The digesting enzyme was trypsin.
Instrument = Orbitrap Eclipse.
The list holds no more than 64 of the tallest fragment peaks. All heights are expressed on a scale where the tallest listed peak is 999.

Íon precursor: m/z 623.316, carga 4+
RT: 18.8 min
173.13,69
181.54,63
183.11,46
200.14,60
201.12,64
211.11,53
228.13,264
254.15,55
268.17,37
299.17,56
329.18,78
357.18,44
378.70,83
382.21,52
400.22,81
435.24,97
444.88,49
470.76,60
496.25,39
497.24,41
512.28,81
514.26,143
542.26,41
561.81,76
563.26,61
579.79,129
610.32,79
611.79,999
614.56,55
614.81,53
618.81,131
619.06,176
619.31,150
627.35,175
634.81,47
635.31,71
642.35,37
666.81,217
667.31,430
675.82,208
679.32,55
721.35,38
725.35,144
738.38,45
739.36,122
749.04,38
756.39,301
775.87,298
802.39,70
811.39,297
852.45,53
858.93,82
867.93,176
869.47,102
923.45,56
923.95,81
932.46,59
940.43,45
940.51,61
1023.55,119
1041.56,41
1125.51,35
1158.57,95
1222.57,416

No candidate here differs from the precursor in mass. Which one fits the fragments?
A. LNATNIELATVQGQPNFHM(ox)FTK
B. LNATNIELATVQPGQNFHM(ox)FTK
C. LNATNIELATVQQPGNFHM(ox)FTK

B, namely LNATNIELATVQPGQNFHM(ox)FTK.

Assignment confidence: 99%
What each peak is: 173.13 -> int. TV-CO; 183.11 -> int. TV-H2O; 200.14 -> a2; 201.12 -> int. TV; 211.11 -> b2-NH3; 228.13 -> b2; 299.17 -> b3; 329.18 -> int. TNI; 357.18 -> int. NIE; 382.21 -> b4-H2O; 400.22 -> b4; 496.25 -> b5-H2O; 497.24 -> b5-NH3; 514.26 -> b5; 542.26 -> y4; 563.26 -> y9^2; 579.79 -> y10-CH4SO^2; 610.32 -> b6-NH3; 611.79 -> y10^2; 618.81 -> p-H2O^4; 619.06 -> p-NH3^4; 619.31 -> p-NH3^4 13C; 627.35 -> b6; 666.81 -> y11-H2O^2; 667.31 -> y11-NH3^2; 675.82 -> y11^2; 679.32 -> y5; 725.35 -> y12^2; 738.38 -> b7-H2O; 739.36 -> b7-NH3; 756.39 -> b7; 775.87 -> y13^2; 802.39 -> y14-H2O^2; 811.39 -> y14^2; 852.45 -> b8-NH3; 858.93 -> y15-H2O^2; 867.93 -> y15^2; 869.47 -> b8; 923.45 -> y16-H2O^2; 923.95 -> y16-H2O^2 13C; 932.46 -> y16^2; 940.43 -> y7; 940.51 -> b9; 1023.55 -> b10-H2O; 1041.56 -> b10; 1125.51 -> y9; 1158.57 -> y10-CH4SO; 1222.57 -> y10